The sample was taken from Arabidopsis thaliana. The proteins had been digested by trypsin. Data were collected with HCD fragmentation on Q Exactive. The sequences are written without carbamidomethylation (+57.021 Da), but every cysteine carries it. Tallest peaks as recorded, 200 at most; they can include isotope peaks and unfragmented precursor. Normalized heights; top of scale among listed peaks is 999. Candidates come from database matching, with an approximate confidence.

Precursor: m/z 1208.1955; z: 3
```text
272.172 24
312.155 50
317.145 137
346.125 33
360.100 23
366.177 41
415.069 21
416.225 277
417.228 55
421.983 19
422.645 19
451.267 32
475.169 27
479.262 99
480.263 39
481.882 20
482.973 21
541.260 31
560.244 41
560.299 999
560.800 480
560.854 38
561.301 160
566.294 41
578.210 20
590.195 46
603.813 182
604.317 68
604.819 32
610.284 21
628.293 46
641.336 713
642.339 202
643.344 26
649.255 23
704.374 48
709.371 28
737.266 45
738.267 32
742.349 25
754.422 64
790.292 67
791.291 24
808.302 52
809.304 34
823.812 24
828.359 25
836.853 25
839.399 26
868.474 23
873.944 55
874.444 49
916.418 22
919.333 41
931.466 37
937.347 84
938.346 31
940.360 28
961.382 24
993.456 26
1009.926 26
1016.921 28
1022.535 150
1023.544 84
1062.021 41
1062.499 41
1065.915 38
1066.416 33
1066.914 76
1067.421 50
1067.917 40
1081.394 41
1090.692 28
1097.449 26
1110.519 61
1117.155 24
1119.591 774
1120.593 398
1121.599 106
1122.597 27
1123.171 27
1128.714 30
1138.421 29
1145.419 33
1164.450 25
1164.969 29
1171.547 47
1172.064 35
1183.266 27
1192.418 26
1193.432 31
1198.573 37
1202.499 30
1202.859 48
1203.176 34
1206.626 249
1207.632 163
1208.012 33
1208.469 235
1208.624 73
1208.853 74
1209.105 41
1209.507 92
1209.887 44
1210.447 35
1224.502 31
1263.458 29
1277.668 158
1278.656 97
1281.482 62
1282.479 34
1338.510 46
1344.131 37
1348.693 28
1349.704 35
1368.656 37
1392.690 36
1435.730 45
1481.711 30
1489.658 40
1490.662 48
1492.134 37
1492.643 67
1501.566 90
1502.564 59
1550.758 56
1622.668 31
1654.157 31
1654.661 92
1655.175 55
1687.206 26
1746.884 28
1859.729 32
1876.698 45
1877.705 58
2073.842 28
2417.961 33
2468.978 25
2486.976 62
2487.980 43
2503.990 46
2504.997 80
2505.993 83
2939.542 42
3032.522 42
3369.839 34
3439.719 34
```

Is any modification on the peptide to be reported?
No, there is none to report.

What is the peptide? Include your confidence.
TEDEDFAEGSEAGYSSSNPVDSAASPPGNIPQPSGR - 99%

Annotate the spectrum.
int(PVD) at 312.155 | int(SAAS) at 317.145 | b3 at 346.125 | int(PPGN) at 366.177 | y4 at 416.225 | y4 isotope at 417.228 | b4 at 475.169 | int(PPGNI) at 479.262 | int(PPGNI) isotope at 480.263 | int(PVDSAA) at 541.260 | y11++ at 560.299 | y11++ isotope at 560.800 | y11++ 2nd isotope at 561.301 | b5 at 590.195 | y12++ at 603.813 | y12++ isotope at 604.317 | y12++ 2nd isotope at 604.819 | y6 at 641.336 | y6 isotope at 642.339 | y6 2nd isotope at 643.344 | y15-H2O++ at 709.371 | b6 at 737.266 | b6 isotope at 738.267 | y7 at 754.422 | b7-H2O at 790.292 | b7-H2O isotope at 791.291 | b7 at 808.302 | b7 isotope at 809.304 | y8 at 868.474 | y18++ at 873.944 | y18++ isotope at 874.444 | b8-H2O at 919.333 | b8 at 937.347 | b8 isotope at 938.346 | y10 at 1022.535 | y10 isotope at 1023.544 | b10 at 1081.394 | y11 at 1119.591 | y11 isotope at 1120.593 | y11 2nd isotope at 1121.599 | y11 3rd isotope at 1122.597 | y24++ at 1171.547 | b11-H2O at 1192.418 | y25-NH3++ at 1198.573 | b11 at 1210.447 | b12-H2O at 1263.458 | y13 at 1277.668 | b12 at 1281.482 | b12 isotope at 1282.479 | b13 at 1338.510 | y14 at 1348.693 | y14 isotope at 1349.704 | y15 at 1435.730 | b14 at 1501.566 | b14 isotope at 1502.564 | y16 at 1550.758 | y18 at 1746.884 | b18 at 1876.698 | b18 isotope at 1877.705 | b25-NH3 at 2486.976 | b25-NH3 isotope at 2487.980 | b25 at 2503.990 | b25 isotope at 2504.997 | b25 2nd isotope at 2505.993

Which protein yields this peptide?
Beta-adaptin-like protein B (BETAB-AD, Q9SUS3), residues 593 to 628; the same sequence is also encoded elsewhere (other genes: 3).

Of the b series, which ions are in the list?
b3, b4, b5, b6, b7, b8, b10, b11, b12, b13, b14, b18 and b25.

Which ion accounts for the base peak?
The m/z 560.299 peak is y11++, meaning the last 11 residues (PPGNIPQPSGR), charge 2+.

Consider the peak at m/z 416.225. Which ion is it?
At m/z 416.225: y4, corresponding to the last 4 residues (PSGR), charge 1+.